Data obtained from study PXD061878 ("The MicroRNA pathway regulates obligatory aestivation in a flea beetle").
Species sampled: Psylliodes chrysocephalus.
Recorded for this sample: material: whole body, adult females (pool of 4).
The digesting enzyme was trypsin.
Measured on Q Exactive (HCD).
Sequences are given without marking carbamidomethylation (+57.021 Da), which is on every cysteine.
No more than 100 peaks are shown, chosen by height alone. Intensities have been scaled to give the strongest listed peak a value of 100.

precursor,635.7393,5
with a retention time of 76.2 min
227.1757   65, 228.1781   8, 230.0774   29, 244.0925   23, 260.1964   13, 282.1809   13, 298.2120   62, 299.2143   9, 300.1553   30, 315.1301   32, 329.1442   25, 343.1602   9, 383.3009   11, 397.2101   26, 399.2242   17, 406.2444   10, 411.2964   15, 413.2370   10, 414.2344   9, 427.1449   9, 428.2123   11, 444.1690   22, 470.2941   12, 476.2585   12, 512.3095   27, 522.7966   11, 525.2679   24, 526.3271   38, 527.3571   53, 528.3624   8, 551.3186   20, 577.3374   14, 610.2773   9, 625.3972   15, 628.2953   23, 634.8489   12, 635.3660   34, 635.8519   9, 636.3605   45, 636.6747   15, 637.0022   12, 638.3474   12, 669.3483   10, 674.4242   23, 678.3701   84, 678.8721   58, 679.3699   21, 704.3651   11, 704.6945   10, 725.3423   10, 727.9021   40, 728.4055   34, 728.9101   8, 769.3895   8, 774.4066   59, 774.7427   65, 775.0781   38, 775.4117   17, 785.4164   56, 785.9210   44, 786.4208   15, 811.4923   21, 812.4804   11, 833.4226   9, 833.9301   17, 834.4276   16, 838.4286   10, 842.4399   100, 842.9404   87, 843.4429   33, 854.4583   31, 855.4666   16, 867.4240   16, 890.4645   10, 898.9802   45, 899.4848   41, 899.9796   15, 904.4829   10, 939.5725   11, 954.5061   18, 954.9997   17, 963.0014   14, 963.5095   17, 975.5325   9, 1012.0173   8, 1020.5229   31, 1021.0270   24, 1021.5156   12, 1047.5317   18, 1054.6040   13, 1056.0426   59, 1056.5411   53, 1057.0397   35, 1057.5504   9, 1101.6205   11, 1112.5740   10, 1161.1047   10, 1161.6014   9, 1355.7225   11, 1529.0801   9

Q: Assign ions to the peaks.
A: 227.1757 (b2+), 228.1781 (b2+ M+1), 230.0774 (int. ND), 244.0925 (int. DQ), 260.1964 (y2+), 282.1809 (int. PIA), 298.2120 (b3+), 299.2143 (b3+ M+1), 300.1553 (int. AID), 315.1301 (int. ADQ), 329.1442 (int. DVN), 343.1602 (int. LND), 383.3009 (a4+), 397.2101 (int. DPIA), 399.2242 (int. AIDV), 406.2444 (y7++), 411.2964 (b4+), 413.2370 (int. IAID), 428.2123 (int. IADQ), 444.1690 (int. DVND), 470.2941 (y8++), 525.2679 (int. PIADQ), 526.3271 (b5+), 527.3571 (y5+), 528.3624 (y5+ M+1), 577.3374 (y10++), 625.3972 (b6+), 638.3474 (int. PIADQL), 674.4242 (y6+), 678.3701 (y12++), 678.8721 (y12++ M+1), 679.3699 (y12++ M+2), 704.3651 (y19+++), 704.6945 (y19+++ M+1), 727.9021 (y13++), 728.4055 (y13++ M+1), 728.9101 (y13++ M+2), 774.4066 (y21+++), 774.7427 (y21+++ M+1), 775.0781 (y21+++ M+2), 775.4117 (y21+++ M+3), 785.4164 (y14++), 785.9210 (y14++ M+1), 786.4208 (y14++ M+2), 811.4923 (y7+), 833.4226 (y15-H2O++), 833.9301 (y15-NH3++), 834.4276 (y15-NH3++ M+1), 842.4399 (y15++), 842.9404 (y15++ M+1), 843.4429 (y15++ M+2), 854.4583 (b8+), 855.4666 (b8+ M+1), 890.4645 (y16-NH3++), 898.9802 (y16++), 899.4848 (y16++ M+1), 899.9796 (y16++ M+2), 939.5725 (y8+), 954.5061 (y17-NH3++), 954.9997 (y17-NH3++ M+1), 963.0014 (y17++), 963.5095 (y17++ M+1), 1012.0173 (y18-NH3++), 1020.5229 (y18++), 1021.0270 (y18++ M+1), 1047.5317 (y19-NH3++), 1054.6040 (y9+), 1056.0426 (y19++), 1056.5411 (y19++ M+1), 1057.0397 (y19++ M+2), 1057.5504 (y19++ M+3), 1112.5740 (y20++), 1161.1047 (y21++), 1161.6014 (y21++ M+1), 1355.7225 (y12+)

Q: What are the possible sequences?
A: LIAIDVNDPIADQLNDVSDVDKHFPGLLK
Estimated confidence: 99%
Close rivals: n/a

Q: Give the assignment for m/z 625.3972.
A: Ion: b6+. m/z: 625.3972. Corresponds to the first 6 residues (LIAIDV), charge 1+.

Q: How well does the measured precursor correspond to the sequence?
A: theoretical_mz=635.7394; error=-0.2 ppm.

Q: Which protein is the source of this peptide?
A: Inorganic pyrophosphatase (PSYICH_LOCUS2874, A0A9P0CF18), residues 208 to 236.

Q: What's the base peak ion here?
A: For m/z 842.4399, the assignment is y15++: the last 15 residues (NDVSDVDKHFPGLLK), charge 2+.